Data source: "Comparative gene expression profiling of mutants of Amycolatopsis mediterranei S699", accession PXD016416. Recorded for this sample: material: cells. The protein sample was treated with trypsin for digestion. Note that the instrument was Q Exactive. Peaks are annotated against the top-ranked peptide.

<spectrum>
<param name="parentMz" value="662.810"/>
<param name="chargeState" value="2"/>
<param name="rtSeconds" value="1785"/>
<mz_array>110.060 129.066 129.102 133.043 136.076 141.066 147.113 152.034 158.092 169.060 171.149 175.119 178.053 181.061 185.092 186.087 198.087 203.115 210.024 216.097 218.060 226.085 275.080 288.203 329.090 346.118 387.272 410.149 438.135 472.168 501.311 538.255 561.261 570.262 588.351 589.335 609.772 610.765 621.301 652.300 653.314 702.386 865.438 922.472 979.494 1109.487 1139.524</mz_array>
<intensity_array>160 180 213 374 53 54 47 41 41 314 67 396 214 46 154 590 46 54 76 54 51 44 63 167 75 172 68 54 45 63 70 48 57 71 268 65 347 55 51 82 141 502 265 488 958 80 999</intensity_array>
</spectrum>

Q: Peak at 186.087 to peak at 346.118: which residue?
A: The observed gap, 160.031, agrees with the residue mass of cysteine (C) with carbamidomethylation, 160.031.

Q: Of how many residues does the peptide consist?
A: Residues: 12.

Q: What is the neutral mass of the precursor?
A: 1323.605 Da; that is (m/z − 1.00728) times 2.

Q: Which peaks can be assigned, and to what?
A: 175.119 y1 +R, 288.203 y2 +L, 387.272 y3 +V, 501.311 y4 +N, 588.351 y5 +S, 702.386 y6 +N, 865.438 y7 +Y, 922.472 y8 +G, 979.494 y9 +G, 1139.524 y10 +C[+57.0215], 570.262 y10²⁺, 186.087 b2 +GQ, 346.118 b3 +C[+57.0215], 561.261 y10-H2O²⁺, 169.060 b2-NH3, 329.090 b3-NH3, 158.092 a2, 218.060 C[+57.0215]G internal, 275.080 C[+57.0215]GG internal, 133.043 C(cam) immonium, 136.076 Y immonium

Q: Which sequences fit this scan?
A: GQC[+57.0215]GGYNSNVLR
Certainty: 0.99

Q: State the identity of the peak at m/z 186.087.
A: m/z 186.087, ion b2, the first 2 residues (GQ), charge 1+.

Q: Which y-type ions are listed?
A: y1, y2, y3, y4, y5, y6, y7, y8, y9 and y10.

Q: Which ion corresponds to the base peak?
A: m/z 1139.524 represents y10, namely the last 10 residues (CGGYNSNVLR), charge 1+.

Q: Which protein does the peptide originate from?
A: ATP synthase gamma chain (atpG, A0A9R0P518), residues 88 to 99.